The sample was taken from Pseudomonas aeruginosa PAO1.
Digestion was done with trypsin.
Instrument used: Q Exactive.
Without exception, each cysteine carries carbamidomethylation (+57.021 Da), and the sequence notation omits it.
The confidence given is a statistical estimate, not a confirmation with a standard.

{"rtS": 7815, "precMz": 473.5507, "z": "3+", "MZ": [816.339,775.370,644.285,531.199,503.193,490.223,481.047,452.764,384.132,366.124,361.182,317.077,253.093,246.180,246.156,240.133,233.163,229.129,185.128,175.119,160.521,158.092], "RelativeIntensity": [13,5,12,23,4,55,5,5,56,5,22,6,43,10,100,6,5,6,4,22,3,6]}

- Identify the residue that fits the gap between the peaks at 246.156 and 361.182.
  gap=115.026; residue=aspartate (D); residue mass=115.027

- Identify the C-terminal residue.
  Arginine, R.

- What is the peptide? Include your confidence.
  DHMFLDGLEDAR, 0.99

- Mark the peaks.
  246.156 y(2), 384.132 b(3), 490.223 y(4), 253.093 b(2), 531.199 b(4), 361.182 y(3), 175.119 y(1), 816.339 b(7), 644.285 b(5), 229.129 y(2)-NH3, 158.092 y(1)-NH3, 366.124 b(3)-H2O

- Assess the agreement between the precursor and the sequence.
  Theory gives m/z 473.5505; the error is then +0.5 ppm.

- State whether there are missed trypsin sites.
  Count: 0.

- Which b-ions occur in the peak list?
  b2, b3, b4, b5 and b7.